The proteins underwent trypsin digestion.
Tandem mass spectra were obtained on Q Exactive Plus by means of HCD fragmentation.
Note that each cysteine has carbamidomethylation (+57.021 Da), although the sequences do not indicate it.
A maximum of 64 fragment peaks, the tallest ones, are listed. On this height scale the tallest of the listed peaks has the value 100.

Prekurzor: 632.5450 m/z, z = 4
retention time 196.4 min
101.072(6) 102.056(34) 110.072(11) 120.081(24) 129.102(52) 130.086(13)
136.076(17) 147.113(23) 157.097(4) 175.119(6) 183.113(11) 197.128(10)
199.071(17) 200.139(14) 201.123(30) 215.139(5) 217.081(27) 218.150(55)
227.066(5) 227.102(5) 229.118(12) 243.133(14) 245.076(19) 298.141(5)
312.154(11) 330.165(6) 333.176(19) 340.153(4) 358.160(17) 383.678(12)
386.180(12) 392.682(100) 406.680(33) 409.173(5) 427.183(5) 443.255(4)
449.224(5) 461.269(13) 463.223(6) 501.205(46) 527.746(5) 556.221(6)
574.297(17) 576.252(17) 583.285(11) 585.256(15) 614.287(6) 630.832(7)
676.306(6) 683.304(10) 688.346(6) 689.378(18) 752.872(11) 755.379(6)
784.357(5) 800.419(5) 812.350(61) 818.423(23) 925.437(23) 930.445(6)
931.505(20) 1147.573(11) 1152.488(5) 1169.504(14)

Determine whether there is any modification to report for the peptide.
Yes, it has phosphorylation on S6.

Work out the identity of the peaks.
147.113 y1; 218.150 y2; 333.176 y3; 461.269 y4; 689.378 y6; 818.423 y7; 931.505 y8; 1147.573 y10; 574.297 y10(2+); 630.832 y11(2+); 688.346 y12(2+); 752.872 y13(2+); 386.180 b3; 501.205 b4; 614.287 b5; 129.102 y1-18; 130.086 y1-17; 200.139 y2-18; 201.123 y2-17; 443.255 y4-18; 800.419 y7-18; 683.304 b6-98; 812.350 b7-98; 406.680 b7-98(2+); 925.437 b8-98; 463.223 b8-98(2+); 527.746 b9-98(2+); 1169.504 b10-98; 585.256 b10-98(2+); 199.071 internal SE-18; 215.139 internal EL-28; 217.081 internal SE; 227.066 internal ED-18; 229.118 internal DI; 243.133 internal EL; 245.076 internal ED; 312.154 internal LSE-18; 330.165 internal LSE; 358.160 internal LED; 102.056 immonium E

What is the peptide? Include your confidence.
RNDDIS(+79.97)ELEDLSELEDLKDAK (prob. 0.99)

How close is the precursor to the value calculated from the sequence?
The calculated m/z equals 632.5416; accordingly, the error equals +5.3 ppm.

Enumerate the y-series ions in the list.
y1, y2, y3, y4, y6, y7, y8, y10, y11, y12 and y13.

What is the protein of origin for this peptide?
SWI/SNF-related matrix-associated actin-dependent regulator of chromatin subfamily A containing DEAD/H box 1 (SMARCAD1, Q9H4L7), residues 141 to 161.

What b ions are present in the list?
b3, b4 and b5.